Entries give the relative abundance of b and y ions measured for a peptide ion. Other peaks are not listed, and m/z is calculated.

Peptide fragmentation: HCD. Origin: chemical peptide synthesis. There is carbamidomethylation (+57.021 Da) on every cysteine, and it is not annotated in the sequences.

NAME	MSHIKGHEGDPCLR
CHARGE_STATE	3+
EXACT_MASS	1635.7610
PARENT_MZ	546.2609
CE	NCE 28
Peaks
545.286; 1.00 y4
546.748; 0.87 b10(2+)
641.322; 0.40 y11(2+)
753.368; 0.33 y13(2+)
460.724; 0.27 b8(2+)
584.780; 0.27 y10(2+)
709.852; 0.27 y12(2+)
717.335; 0.27 y6
356.139; 0.20 b3
273.147; 0.13 y4(2+)
396.203; 0.13 b7(2+)
520.733; 0.13 y9(2+)
846.377; 0.13 y7
$$$$

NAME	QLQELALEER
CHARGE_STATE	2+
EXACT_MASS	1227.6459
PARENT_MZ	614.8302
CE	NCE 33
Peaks
617.325; 1.00 y5
987.511; 0.88 y8
859.452; 0.71 y7
730.409; 0.65 y6
546.288; 0.45 y4
304.162; 0.40 y2
433.204; 0.29 y3
242.150; 0.27 b2
175.119; 0.22 y1
370.208; 0.09 b3
1100.595; 0.07 y9
499.251; 0.04 b4
494.259; 0.02 y8(2+)
365.708; 0.01 y6(2+)
$$$$

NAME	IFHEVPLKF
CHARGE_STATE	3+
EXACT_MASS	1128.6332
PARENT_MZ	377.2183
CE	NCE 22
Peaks
508.782; 1.00 y8(2+)
504.318; 0.64 y4
252.663; 0.29 y4(2+)
527.261; 0.27 b4
294.181; 0.22 y2
723.382; 0.16 b6
435.248; 0.14 y7(2+)
626.330; 0.10 b5
398.219; 0.09 b3
732.429; 0.09 y6
166.086; 0.07 y1
313.668; 0.07 b5(2+)
407.265; 0.07 y3
264.134; 0.06 b4(2+)
603.386; 0.04 y5
362.195; 0.02 b6(2+)
836.466; 0.02 b7
$$$$

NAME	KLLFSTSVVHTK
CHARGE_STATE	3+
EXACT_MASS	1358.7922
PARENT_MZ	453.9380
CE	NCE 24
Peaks
484.288; 1.00 y4
670.388; 0.79 y6
583.356; 0.55 y5
335.698; 0.41 y6(2+)
385.219; 0.34 y3
386.222; 0.29 y7(2+)
616.356; 0.28 y11(2+)
777.451; 0.28 b7
589.371; 0.26 b5
502.339; 0.23 b4
559.814; 0.21 y10(2+)
292.182; 0.20 y5(2+)
690.419; 0.20 b6
248.160; 0.18 y2
242.648; 0.15 y4(2+)
771.436; 0.15 y7
503.272; 0.13 y9(2+)
858.468; 0.13 y8
355.270; 0.10 b3
429.738; 0.10 y8(2+)
876.519; 0.09 b8
556.827; 0.08 b10(2+)
607.351; 0.08 b11(2+)
1005.536; 0.06 y9
147.113; 0.05 y1
242.186; 0.05 b2
193.113; 0.03 y3(2+)
975.587; 0.03 b9
389.229; 0.02 b7(2+)
438.763; 0.02 b8(2+)
295.189; 0.01 b5(2+)
$$$$

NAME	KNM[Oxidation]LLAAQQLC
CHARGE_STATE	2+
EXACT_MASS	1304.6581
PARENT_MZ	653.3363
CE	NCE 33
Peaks
179.048; 1.00 y1
292.133; 0.41 y2
687.386; 0.24 b6
616.349; 0.18 b5
758.423; 0.18 b7
886.482; 0.15 b8
1014.540; 0.14 b9
379.715; 0.08 b7(2+)
507.774; 0.07 b9(2+)
344.197; 0.06 b6(2+)
503.265; 0.06 b4
420.191; 0.05 y3
243.145; 0.03 b2
390.181; 0.03 b3
443.744; 0.03 b8(2+)
1127.624; 0.03 b10
308.678; 0.02 b5(2+)
548.250; 0.02 y4
564.316; 0.02 b10(2+)
$$$$

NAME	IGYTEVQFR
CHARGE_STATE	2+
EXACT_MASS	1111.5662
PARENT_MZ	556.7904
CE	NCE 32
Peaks
999.489; 1.00 y8
779.405; 0.89 y6
678.357; 0.58 y5
549.314; 0.48 y4
171.113; 0.32 b2
942.468; 0.30 y7
450.246; 0.22 y3
175.119; 0.21 y1
322.187; 0.10 y2
334.176; 0.07 b3
390.206; 0.04 y6(2+)
435.224; 0.03 b4
471.738; 0.03 y7(2+)
$$$$

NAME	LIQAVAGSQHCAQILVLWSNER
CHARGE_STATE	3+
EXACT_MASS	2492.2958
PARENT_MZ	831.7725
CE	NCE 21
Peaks
739.383; 1.00 b14(2+)
845.459; 0.75 b16(2+)
682.841; 0.62 b13(2+)
691.316; 0.62 y5
795.925; 0.62 b15(2+)
804.400; 0.38 y6
813.414; 0.38 y13(2+)
903.468; 0.38 y7
949.471; 0.38 y16(2+)
984.989; 0.38 y17(2+)
505.237; 0.25 y4
902.001; 0.25 b17(2+)
1016.552; 0.25 y8
1070.042; 0.25 y19(2+)
1134.071; 0.25 y20(2+)
1034.523; 0.12 y18(2+)
$$$$

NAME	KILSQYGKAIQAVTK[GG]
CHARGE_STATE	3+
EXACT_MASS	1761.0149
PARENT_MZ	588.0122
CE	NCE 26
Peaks
362.203; 1.00 y2
261.156; 0.69 y1
700.917; 0.69 b13(2+)
751.440; 0.50 b14(2+)
760.925; 0.37 y13(2+)
651.382; 0.31 b12(2+)
704.383; 0.17 y12(2+)
817.467; 0.17 y14(2+)
551.835; 0.12 b10(2+)
733.424; 0.12 b6
355.270; 0.11 b3
532.309; 0.11 y4
615.864; 0.10 b11(2+)
242.186; 0.09 b2
461.272; 0.09 y3
495.293; 0.09 b9(2+)
570.361; 0.09 b5
918.541; 0.08 b8
660.367; 0.07 y5
790.446; 0.07 b7
844.489; 0.05 y7
989.578; 0.05 b9
1102.662; 0.04 b10
442.302; 0.03 b4
486.795; 0.02 y8(2+)
596.838; 0.02 y10(2+)
972.584; 0.02 y8
459.774; 0.01 b8(2+)
515.306; 0.01 y9(2+)
$$$$